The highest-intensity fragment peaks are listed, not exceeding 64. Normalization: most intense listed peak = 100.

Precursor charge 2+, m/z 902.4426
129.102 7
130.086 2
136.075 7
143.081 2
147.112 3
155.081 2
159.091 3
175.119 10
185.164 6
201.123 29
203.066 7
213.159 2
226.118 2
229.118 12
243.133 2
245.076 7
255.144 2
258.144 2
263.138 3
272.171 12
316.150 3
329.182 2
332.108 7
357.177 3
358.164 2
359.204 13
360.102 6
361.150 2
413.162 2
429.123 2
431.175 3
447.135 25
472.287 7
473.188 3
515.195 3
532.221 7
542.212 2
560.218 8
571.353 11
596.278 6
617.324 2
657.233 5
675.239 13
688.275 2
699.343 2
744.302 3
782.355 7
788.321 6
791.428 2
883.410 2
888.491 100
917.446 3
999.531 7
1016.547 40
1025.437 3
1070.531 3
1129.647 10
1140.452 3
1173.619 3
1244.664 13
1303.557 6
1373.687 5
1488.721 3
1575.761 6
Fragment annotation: 888.491 is y8 | 1016.547 is y9 | 201.123 is a2 | 447.135 is internal-SDED | 1244.664 is y11 | 675.239 is b6 | 359.204 is y3 | 229.118 is b2 | 272.171 is y2 | 571.353 is y5 | 1129.647 is y10 | 175.119 is y1 | 560.218 is b5 | 136.075 is Imm-Y | 999.531 is y9-NH3 | 332.108 is internal-SDE | 472.287 is y4 | 532.221 is a5 | 245.076 is internal-DE | 203.066 is internal-SD | 360.102 is internal-DED | 1575.761 is y14 | 788.321 is b7 | 185.164 is internal-VL-CO | 1373.687 is y12 | 657.233 is b6-H2O | 316.150 is b3 | 263.138 is internal-YV | 473.188 is internal-DEDI | 431.175 is b4 | 1488.721 is y13 | 357.177 is internal-DIQ | 413.162 is b4-H2O | 213.159 is internal-VL | 617.324 is internal-PGYVLS | 155.081 is internal-PG | 255.144 is y2-NH3 | 226.118 is internal-QP | 791.428 is y7 | 542.212 is b5-H2O
Plausible peptides:
#1 DISDEDIQPGYVLSPR | 0.99
Mods: none | Calculated monoisotopic mass: 1802.8687 Da | Precursor error: +1.1 ppm | Matched intensity: 85% | Backbone bonds with an ion: 13 of 15 | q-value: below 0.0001 | Source protein: Tr-type G domain-containing protein (PANT1444_LOCUS1287, A0A7S0DXT8) | Protein positions: 344-359 | Protein's organism: Phaeocystis antarctica

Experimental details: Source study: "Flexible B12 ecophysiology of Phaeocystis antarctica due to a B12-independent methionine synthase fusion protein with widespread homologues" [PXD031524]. The sample derives from Phaeocystis antarctica. Cleaved with trypsin. Source instrument: Q Exactive.